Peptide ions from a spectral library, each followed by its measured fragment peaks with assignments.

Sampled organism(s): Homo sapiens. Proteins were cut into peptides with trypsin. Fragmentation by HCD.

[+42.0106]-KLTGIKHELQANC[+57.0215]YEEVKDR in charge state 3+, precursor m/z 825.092
110.0721 <15%> "immonium H"
126.0920 <100%>
129.1029 <47%>
143.1186 <30%> "a1"
175.1196 <55%> "y1"
231.1249 <11%>
256.2027 <100%> "a2"
267.1092 <9%> "int HE"
284.1979 <36%> "b2"
290.1473 <9%> "y2"
385.2461 <15%> "b3"
418.2422 <19%> "y3"
442.2694 <9%> "b4"
475.2802 <14%> "b8^2+"
517.3108 <19%> "y4"
519.3073 <14%>
595.8533 <11%> "b10^2+"
646.3556 <24%> "y5"
666.3572 <10%>
688.3972 <9%> "b12^2+"
697.8098 <11%> "y11-17^2+"
698.4589 <9%>
775.3976 <35%> "y6"
779.4376 <10%>
802.4944 <12%> "b7-18"
819.4212 <23%> "prec-17^3+"
895.9124 <10%> "y14^2+"
896.4067 <12%> "y14^2+ 13C"
907.5029 <10%>
938.4636 <35%> "y7"
949.5497 <10%> "b8"
959.9612 <9%> "y15^2+"
969.5386 <21%>
978.5377 <9%>
1045.0160 <9%> "y17^2+"
1087.0176 <13%> "y18-17^2+"
1095.5382 <30%> "y18^2+"
1098.4933 <28%> "y8"
1212.5283 <26%> "y9"
1283.5825 <25%> "y10"
P(correct): 99%

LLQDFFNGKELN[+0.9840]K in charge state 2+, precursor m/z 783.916
101.0718 <58%> "immonium Q"
102.0559 <13%> "immonium E"
110.0720 <42%>
120.0814 <73%> "immonium F"
129.1029 <100%> "y1-18"
130.0870 <27%> "y1-17"
136.0763 <48%>
147.1133 <49%> "y1"
155.0823 <18%>
171.1134 <17%>
173.1294 <15%>
175.1197 <38%>
197.1294 <19%>
199.1814 <80%> "a2"
201.1239 <16%>
215.1410 <17%>
226.1198 <13%>
227.1759 <26%> "b2"
242.1514 <17%> "int LQ"
244.0939 <30%> "int QD"
262.1417 <13%> "y2"
263.1036 <13%> "int DF"
375.2269 <18%> "y3"
391.1629 <13%> "int QDF"
504.2654 <17%> "y4"
549.2837 <18%> "y9^2+"
653.8043 <17%>
661.8269 <29%> "y11-18^2+"
662.3207 <45%> "y11-17^2+"
670.8339 <22%> "y11^2+"
689.3837 <31%> "y6"
727.3722 <18%> "y12^2+"
786.3945 <19%> "y7-17"
803.4320 <39%> "y7"
804.4094 <19%>
807.3639 <16%>
950.4927 <35%> "y8"
1097.5613 <35%> "y9"
1212.6011 <43%> "y10"
1340.6342 <14%> "y11"
P(correct): 99%